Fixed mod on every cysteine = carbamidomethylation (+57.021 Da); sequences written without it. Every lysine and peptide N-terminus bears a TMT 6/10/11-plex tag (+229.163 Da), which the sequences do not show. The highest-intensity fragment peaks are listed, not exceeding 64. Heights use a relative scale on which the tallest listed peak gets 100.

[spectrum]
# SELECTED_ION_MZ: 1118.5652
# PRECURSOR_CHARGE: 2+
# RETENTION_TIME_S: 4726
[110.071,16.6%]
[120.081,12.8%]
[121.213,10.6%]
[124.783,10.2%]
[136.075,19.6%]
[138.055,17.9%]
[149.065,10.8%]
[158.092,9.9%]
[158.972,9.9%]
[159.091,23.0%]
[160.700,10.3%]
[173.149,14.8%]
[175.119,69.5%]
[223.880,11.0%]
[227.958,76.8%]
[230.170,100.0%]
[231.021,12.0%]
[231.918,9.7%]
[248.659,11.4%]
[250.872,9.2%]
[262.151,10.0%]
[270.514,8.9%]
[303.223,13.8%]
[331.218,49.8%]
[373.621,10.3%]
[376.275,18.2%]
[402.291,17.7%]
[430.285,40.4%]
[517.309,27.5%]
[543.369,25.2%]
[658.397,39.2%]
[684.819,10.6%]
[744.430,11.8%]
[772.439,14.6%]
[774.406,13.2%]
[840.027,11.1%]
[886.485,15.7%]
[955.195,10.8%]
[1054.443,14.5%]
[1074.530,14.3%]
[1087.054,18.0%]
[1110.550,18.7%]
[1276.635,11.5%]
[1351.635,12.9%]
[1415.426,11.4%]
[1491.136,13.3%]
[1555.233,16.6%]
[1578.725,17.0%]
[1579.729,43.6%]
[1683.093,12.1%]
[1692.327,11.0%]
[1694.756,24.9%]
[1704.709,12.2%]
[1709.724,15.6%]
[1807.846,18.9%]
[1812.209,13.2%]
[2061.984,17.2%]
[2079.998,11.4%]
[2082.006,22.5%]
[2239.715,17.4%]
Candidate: TVIDNNFENWQEIAASR
How sure: 0.99
Modifications: only the fixed ones | Calculated monoisotopic mass: 2235.1123 Da | Matched intensity: 44% | Backbone bonds with an ion: 12 of 16 | Protein's organism: Drosophila melanogaster
Ion assignments:
mz,ion
120.081,immonium F
158.092,y1-NH3
159.091,immonium W
175.119,y1
230.170,whole tag
262.151,y2
303.223,a1
331.218,b1
402.291,a2
430.285,b2
517.309,y5
543.369,b3
658.397,b4
772.439,b5
774.406,y7
886.485,b6
1074.530,y9
1276.635,b9
1578.725,y13

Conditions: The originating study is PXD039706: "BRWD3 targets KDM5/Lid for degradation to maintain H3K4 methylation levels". Species of origin: Drosophila melanogaster. The study asks how the Cul4-DDB1 substrate receptor BRWD3 controls H3K4 methylation in Drosophila. Anti-HA immunoprecipitates from embryos expressing BRWD3-HA and from Oregon-R control embryos (three biological replicates each) were TMT-labelled, pooled and analysed together to find BRWD3 interactors. Sample details: material: embryos; time: 18-24 h after egg laying; extract: anti-HA immunoprecipitation; mixed conditions: BRWD3-HA IP and Oregon-R control IP, 3 replicates each. Peptides were generated by digestion with trypsin. Precursors were fragmented using HCD; instrument: Orbitrap Fusion.